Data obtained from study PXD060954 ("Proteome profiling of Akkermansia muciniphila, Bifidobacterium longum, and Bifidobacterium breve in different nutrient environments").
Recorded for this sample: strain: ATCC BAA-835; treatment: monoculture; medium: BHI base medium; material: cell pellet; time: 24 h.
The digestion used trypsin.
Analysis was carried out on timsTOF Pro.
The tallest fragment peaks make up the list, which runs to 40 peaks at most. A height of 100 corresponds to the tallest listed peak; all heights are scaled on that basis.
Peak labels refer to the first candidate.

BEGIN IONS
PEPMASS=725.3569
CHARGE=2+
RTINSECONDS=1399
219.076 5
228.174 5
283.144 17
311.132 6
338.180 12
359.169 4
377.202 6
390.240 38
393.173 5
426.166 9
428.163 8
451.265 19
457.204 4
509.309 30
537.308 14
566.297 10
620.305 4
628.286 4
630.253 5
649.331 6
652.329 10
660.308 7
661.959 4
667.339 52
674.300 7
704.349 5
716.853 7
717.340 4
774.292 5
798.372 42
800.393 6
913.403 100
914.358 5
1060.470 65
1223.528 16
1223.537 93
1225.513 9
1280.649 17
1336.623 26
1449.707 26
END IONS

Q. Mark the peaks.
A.
* 338.180 = y2+
* 451.265 = y3+
* 566.297 = y4+
* 667.339 = y5+
* 798.372 = y6+
* 913.403 = y7+
* 457.204 = y7++
* 1060.470 = y8+
* 1223.537 = y9+
* 1336.623 = y10+
* 390.240 = b3+
* 537.308 = b4+
* 652.329 = b5+
* 649.331 = y5-H2O+
* 660.308 = y10-NH3++
* 509.309 = a4+
* 716.853 = parent-NH3++
* 1449.707 = parent+
* 426.166 = internal-YFD

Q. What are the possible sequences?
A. LIYFDMTDIYR, 0.99